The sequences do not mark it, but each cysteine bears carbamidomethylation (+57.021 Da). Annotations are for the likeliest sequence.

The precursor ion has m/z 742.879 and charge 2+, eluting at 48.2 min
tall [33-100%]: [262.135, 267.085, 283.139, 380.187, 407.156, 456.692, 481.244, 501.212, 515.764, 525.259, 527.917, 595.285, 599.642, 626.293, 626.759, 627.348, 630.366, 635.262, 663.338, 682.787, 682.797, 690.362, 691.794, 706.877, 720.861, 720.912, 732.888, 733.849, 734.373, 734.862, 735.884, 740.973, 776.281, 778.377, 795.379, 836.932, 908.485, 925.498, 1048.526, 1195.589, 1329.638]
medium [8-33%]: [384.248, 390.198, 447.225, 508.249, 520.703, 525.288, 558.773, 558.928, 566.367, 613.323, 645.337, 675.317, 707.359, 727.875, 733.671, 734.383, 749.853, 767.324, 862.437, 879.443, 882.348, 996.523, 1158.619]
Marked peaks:
* 508.249 = y4
* 515.764 = b10-H2O++
* 595.285 = y5
* 690.362 = b6
* 734.373 = precursor-NH3++
* 778.377 = y7-NH3
* 908.485 = y8
* 1048.526 = b10
* 1195.589 = b11
Top hit: RGFESIVTSAFDR, probability 99%
Modified residues: none; Cleavages seen: 6 of 12; Organism: Candidatus Lokiarchaeum

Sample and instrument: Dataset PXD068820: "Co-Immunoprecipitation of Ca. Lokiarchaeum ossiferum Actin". This one is from Candidatus Lokiarchaeum ossiferum. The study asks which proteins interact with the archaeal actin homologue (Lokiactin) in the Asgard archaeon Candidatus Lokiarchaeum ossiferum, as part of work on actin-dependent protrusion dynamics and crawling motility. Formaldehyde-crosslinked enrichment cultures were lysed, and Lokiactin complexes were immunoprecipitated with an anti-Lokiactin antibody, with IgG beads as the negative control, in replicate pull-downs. Conditions of this sample: material: formaldehyde-crosslinked cell lysate; treatment: anti-Lokiactin antibody pull-down; extract: immunoprecipitation, on-bead digest. Enzymatic digestion was performed using trypsin. The data come from timsTOF HT.